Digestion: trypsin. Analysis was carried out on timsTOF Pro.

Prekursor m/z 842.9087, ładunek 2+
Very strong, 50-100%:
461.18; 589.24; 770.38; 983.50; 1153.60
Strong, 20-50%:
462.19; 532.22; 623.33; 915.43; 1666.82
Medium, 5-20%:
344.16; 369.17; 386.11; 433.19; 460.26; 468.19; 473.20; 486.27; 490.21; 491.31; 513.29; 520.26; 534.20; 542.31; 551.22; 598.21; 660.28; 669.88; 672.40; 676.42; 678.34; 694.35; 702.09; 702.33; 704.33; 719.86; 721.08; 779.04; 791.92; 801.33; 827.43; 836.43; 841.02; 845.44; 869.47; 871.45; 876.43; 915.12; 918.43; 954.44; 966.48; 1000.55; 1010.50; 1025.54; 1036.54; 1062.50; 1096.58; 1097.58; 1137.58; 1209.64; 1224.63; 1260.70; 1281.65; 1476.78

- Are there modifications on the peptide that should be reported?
  Yes, cyclisation to pyroglutamate on the N-terminus.

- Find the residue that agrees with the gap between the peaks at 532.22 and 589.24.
  Gap: 57.02 | Match: glycine (G) | Residue mass: 57.02

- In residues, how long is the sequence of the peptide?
  Its length is 14 residues.

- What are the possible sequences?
  (pyro)-QWYAGLNVFYVGER, near certain

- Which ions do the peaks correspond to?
  - y10, 1153.60
- b3, 461.18
- y6, 770.38
- y8, 983.50
- b5, 589.24
- y5, 623.33
- b4, 532.22
- b8, 915.43
- b9, 1062.50
- y9 13C, 1097.58
- y9, 1096.58
- y11, 1224.63
- y3-NH3, 344.16
- y12++, 694.35
- y8-NH3, 966.48
- a3, 433.19
- b6, 702.33

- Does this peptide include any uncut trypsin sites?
  It has none.

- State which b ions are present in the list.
  b3, b4, b5, b6, b8 and b9.

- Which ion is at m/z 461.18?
  For m/z 461.18, the assignment is b3: the first 3 residues (QWY), charge 1+.

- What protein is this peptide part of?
  TonB-dependent receptor (SAMN05444388_10613, A0A1M5PR17), residues 499 to 512.